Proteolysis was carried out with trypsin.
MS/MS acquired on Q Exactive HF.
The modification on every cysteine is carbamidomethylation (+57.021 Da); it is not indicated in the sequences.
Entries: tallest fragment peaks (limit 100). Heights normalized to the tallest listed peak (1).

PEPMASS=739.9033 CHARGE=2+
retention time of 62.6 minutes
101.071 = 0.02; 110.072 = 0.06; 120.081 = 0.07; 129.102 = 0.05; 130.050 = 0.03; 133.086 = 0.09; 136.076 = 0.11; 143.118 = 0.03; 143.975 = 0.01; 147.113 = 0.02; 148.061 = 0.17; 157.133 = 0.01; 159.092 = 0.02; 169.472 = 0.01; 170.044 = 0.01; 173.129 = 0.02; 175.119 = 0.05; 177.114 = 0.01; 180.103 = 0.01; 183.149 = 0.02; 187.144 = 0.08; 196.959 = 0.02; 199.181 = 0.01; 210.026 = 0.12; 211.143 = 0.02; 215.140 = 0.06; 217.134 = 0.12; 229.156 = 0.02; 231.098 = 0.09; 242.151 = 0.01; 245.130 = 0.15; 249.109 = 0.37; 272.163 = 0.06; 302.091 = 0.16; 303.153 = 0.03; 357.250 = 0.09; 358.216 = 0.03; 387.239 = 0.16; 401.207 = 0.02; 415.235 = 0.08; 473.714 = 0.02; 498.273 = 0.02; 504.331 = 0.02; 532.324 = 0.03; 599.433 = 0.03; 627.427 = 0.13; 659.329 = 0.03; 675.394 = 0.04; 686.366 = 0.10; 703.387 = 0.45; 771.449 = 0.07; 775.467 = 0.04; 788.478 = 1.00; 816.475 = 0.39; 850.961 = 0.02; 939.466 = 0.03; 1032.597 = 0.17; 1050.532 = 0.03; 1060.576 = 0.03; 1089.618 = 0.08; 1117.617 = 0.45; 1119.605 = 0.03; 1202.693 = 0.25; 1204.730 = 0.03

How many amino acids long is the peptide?
The peptide is 13 residues long.

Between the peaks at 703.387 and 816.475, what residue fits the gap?
The difference is 113.088, which corresponds to leucine or isoleucine (L/I), residue mass 113.084.

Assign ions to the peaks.
120.081 Imm-F | 130.050 y1-H2O | 136.076 Imm-Y | 148.061 y1 | 231.098 y2-H2O | 249.109 y2 | 272.163 internal GIT | 358.216 internal IPF | 401.207 y4-H2O | 415.235 internal IPFG | 504.331 a4 | 532.324 b4 | 675.394 a6 | 686.366 b6-NH3 | 703.387 b6 | 788.478 a7 | 816.475 b7 | 1089.618 a10 | 1117.617 b10

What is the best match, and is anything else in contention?
RLYVGNIPFGITE [99%]

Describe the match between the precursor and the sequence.
Using the theoretical m/z of 739.9037, one obtains an error of -0.6 ppm.

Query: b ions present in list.
b4, b6, b7 and b10.

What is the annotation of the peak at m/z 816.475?
The ion b7 accounts for m/z 816.475: the first 7 residues (RLYVGNI), charge 1+.

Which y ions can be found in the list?
y1 and y2.